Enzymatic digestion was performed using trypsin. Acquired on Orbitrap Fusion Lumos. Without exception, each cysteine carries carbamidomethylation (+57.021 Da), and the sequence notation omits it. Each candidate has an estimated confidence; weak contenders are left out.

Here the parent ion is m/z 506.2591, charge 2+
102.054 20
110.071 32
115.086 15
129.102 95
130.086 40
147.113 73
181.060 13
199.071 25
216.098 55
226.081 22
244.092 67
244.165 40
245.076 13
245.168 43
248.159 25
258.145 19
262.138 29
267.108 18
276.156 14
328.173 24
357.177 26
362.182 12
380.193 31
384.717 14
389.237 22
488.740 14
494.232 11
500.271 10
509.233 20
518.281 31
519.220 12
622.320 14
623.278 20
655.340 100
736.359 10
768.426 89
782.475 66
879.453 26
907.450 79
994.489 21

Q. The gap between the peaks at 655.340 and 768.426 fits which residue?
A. Gap of 113.086 observed, consistent with residue mass 113.084 for leucine or isoleucine (L/I).

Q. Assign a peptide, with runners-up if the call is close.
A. NELHELEK
Confidence in the match: 0.99
Could also be: none found

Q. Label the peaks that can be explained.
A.
| m/z | ion |
|---|---|
| 102.054 | immonium E |
| 110.071 | immonium H |
| 129.102 | y1-18 |
| 130.086 | y1-17 |
| 147.113 | y1 |
| 216.098 | a2 |
| 226.081 | b2-18 |
| 244.092 | b2 |
| 258.145 | y2-18 |
| 267.108 | int. HE |
| 276.156 | y2 |
| 328.173 | y5^2 |
| 357.177 | b3 |
| 362.182 | int. ELH-18 |
| 380.193 | int. ELH |
| 384.717 | y6^2 |
| 389.237 | y3 |
| 494.232 | b4 |
| 500.271 | y4-18 |
| 509.233 | int. ELHE |
| 518.281 | y4 |
| 623.278 | b5 |
| 655.340 | y5 |
| 736.359 | b6 |
| 768.426 | y6 |
| 879.453 | y7-18 |

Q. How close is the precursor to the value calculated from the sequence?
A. Calc. m/z 506.2589, error +0.4 ppm.

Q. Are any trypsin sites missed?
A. No site was missed.

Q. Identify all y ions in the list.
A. y1, y2, y3, y4, y5 and y6.

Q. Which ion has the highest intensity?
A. At m/z 655.340 the ion is y5, which denotes the last 5 residues (HELEK), charge 1+.